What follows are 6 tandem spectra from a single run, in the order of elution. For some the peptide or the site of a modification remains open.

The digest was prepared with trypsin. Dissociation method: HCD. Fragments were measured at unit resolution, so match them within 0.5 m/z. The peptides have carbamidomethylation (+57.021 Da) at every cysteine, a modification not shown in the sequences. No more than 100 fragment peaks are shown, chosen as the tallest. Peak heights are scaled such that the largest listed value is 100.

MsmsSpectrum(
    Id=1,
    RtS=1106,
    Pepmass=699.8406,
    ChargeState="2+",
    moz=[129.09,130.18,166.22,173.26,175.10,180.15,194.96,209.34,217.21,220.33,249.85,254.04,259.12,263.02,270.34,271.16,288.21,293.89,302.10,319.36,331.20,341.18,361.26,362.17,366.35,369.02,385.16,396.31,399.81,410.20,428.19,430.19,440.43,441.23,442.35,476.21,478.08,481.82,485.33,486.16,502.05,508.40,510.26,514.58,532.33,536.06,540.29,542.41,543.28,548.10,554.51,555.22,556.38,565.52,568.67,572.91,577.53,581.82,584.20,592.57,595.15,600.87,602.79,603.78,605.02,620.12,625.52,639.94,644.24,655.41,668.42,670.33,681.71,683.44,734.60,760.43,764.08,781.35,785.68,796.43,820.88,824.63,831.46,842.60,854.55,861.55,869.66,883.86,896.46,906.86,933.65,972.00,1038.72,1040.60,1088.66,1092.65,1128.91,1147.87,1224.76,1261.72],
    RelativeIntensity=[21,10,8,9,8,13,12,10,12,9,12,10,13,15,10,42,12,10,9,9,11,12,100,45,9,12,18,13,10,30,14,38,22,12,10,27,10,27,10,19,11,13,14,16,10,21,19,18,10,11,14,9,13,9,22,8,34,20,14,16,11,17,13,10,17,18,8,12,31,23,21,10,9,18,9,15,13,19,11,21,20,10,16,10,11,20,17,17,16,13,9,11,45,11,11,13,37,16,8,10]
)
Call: GGRPAEAAGGVN(+0.98)GER
Certainty: 0.99
Mass error: +1.4 ppm; Cleavages seen: 7 of 14; Order not shown by the fragments: G1-R3, P4-E6, A8-G10, G13-E14
Peak assignments:
175.10 y1
271.16 b3
361.26 y3
476.21 y4
760.43 y8
824.63 b10
831.46 y9
1038.72 b12
1128.91 y12
1224.76 b14

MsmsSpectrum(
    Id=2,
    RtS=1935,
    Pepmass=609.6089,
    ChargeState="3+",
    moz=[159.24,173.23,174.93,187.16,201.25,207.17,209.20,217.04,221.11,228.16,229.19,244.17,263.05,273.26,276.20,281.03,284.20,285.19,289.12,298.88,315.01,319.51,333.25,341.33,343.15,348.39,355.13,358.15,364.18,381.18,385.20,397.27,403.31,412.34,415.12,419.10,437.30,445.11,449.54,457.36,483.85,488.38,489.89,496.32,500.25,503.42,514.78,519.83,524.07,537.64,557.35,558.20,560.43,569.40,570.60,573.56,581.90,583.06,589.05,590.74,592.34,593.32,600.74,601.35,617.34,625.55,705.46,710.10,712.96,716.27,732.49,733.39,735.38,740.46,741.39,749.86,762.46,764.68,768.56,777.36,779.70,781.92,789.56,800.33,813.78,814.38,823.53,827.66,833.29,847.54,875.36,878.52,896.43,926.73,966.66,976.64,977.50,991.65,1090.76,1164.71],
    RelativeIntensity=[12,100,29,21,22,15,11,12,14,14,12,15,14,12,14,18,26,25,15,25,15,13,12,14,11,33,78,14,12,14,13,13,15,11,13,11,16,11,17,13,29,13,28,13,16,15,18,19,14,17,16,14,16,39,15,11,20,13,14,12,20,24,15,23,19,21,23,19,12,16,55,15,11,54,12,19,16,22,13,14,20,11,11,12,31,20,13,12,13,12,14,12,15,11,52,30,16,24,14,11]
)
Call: SIM(+15.99)DDSPVPHN(+0.98)GCRPK
Certainty: 0.98
Mass error: -2.1 ppm; Cleavages seen: 9 of 15; Order not shown by the fragments: S1-I2, D4-S6, P9-H10, C13-R14, P15-K16
Peak assignments:
173.23 a2
201.25 b2
244.17 y2
348.39 b3
483.85 y8++
560.43 y4
581.90 y10++
617.34 y5
625.55 y11++ or b12-H2O++
732.49 y6
733.39 y6 iso1
740.46 y13++
762.46 b7
813.78 y14++
966.66 y8

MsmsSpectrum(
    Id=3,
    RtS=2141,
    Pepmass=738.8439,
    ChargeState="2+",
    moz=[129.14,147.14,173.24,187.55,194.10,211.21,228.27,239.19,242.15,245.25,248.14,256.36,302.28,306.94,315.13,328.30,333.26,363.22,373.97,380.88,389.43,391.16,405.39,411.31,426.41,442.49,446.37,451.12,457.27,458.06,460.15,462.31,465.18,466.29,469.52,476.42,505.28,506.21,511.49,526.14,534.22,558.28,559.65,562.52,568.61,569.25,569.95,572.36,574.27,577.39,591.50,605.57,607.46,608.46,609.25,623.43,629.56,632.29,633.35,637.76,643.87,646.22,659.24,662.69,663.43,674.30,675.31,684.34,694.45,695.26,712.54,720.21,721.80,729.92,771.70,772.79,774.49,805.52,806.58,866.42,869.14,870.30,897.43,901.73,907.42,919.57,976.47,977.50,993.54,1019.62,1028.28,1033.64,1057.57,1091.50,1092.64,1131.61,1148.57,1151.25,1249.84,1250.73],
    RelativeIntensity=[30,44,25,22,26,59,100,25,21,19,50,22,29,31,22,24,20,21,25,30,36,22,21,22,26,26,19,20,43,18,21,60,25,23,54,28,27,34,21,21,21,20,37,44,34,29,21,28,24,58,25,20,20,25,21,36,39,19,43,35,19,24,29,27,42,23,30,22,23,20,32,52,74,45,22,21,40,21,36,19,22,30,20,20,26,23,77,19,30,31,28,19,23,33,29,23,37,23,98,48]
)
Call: VQTGDGINN(+0.98)DVDTK
Certainty: 0.80
Runners-up: VQTGDGIN(+0.98)NDVDTK (0.15)
Peak assignments under the best match:
129.14 y1-H2O
147.14 y1
211.21 b2-NH3
228.27 b2
248.14 y2
363.22 y3
462.31 y4
558.28 b6
577.39 y5
675.31 y6-NH3
729.92 precursor-H2O++
806.58 y7
919.57 y8
976.47 y9
977.50 y9 iso1
1091.50 y10
1092.64 y10 iso1
1148.57 y11
1249.84 y12
1250.73 y12 iso1

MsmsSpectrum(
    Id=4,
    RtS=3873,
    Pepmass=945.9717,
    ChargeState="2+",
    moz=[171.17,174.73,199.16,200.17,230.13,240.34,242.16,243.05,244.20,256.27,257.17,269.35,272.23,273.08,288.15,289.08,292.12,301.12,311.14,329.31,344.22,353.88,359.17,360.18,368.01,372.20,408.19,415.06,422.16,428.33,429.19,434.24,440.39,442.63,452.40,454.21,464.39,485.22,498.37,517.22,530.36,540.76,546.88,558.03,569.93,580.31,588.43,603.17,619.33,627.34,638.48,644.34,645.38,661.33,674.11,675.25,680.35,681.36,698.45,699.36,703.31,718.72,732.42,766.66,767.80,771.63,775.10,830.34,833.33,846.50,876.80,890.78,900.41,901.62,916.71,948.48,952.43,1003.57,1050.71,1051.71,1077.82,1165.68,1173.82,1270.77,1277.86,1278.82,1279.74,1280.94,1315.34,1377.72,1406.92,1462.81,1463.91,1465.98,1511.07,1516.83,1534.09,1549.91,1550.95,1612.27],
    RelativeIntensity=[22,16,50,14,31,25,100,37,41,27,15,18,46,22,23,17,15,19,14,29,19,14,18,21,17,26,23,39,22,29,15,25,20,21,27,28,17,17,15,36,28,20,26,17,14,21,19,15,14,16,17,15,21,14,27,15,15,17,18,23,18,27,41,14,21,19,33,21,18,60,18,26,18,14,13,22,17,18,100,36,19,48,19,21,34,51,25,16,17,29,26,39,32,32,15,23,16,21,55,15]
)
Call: AAVVSGQLN(+0.98)GFNSDQNLR
Certainty: 0.95
Mass error: +3.0 ppm; Cleavages seen: 12 of 17; Order not shown by the fragments: A1-V3, G10-F11, Q15-N16, L17-R18
Peak assignments:
242.16 b3
288.15 y2
428.33 b5
485.22 b6
530.36 y4
627.34 y5-H2O
645.38 y5
698.45 a8
732.42 y6
846.50 y7
1050.71 y9
1051.71 y9 iso1
1165.68 y10
1278.82 y11
1279.74 y11 iso1
1406.92 y12
1550.95 y14

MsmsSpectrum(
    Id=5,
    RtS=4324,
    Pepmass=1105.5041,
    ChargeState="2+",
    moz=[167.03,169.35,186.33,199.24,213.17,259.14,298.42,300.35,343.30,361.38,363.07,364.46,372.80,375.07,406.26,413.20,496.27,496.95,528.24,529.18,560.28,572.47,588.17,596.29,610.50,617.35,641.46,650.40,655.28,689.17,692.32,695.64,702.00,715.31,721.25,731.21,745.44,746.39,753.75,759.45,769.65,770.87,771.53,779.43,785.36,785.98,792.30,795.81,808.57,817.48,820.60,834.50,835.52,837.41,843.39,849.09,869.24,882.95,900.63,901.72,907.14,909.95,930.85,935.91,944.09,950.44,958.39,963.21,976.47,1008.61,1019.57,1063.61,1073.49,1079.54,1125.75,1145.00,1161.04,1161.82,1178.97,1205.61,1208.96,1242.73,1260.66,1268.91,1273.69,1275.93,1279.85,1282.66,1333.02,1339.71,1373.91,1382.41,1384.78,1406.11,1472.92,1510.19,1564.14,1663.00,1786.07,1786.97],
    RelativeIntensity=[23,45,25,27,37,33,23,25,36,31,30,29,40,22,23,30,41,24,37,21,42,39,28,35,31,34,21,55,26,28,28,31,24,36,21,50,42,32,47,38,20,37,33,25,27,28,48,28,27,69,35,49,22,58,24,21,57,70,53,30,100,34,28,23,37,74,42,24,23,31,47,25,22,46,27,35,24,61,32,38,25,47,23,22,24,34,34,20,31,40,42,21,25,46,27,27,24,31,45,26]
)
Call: FEM(+15.99)GDAAVLVSVNDGPNN(+0.98)TSR
Certainty: 0.60
Runners-up: FEM(+15.99)GDAAVLVSVNDGPN(+0.98)NTSR (0.20); FEM(+15.99)GDAAVLVSVN(+0.98)DGPNNTSR (0.05); something unlisted (0.15)
Peak assignments under the best match:
259.14 b2-H2O
406.26 b3-H2O
596.29 b5
837.41 b8
843.39 y8-H2O
950.44 b9
1161.82 y11
1260.66 y12
1373.91 y13
1472.92 y14

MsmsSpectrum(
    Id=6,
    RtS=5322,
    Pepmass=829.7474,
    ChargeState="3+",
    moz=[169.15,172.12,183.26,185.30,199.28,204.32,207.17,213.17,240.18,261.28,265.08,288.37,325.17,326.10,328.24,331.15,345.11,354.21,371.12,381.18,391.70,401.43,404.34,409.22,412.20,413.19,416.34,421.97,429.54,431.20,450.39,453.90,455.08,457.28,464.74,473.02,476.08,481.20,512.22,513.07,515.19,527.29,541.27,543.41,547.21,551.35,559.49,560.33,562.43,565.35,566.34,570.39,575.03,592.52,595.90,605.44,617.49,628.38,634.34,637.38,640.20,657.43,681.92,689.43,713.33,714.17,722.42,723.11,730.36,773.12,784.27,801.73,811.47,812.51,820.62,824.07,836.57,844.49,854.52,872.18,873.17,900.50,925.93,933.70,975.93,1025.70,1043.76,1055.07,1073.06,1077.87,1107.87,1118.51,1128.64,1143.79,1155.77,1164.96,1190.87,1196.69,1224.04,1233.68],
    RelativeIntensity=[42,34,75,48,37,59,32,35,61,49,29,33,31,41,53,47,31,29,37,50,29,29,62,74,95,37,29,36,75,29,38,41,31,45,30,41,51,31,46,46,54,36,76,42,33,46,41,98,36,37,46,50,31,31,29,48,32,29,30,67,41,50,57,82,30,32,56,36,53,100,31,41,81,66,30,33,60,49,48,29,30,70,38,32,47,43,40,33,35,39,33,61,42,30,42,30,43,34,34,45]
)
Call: ASDEGGNVTIVPIDPANM(+15.99)PAAFVGK with an M+1 precursor
Certainty: 0.99
Cleavages seen: 11 of 24; Order not shown by the fragments: A1-S2, D3-V8, I10-V11, P12-I13, P15-N17, F22-V23, G24-K25
Peak assignments:
204.32 y2
416.34 b9++
450.39 y4
592.52 y6
617.49 y12++
689.43 y7
713.33 b8-NH3 or y14-H2O++
722.42 y14++
730.36 b8
836.57 y8
1118.51 y11
1164.96 y23++
1233.68 y12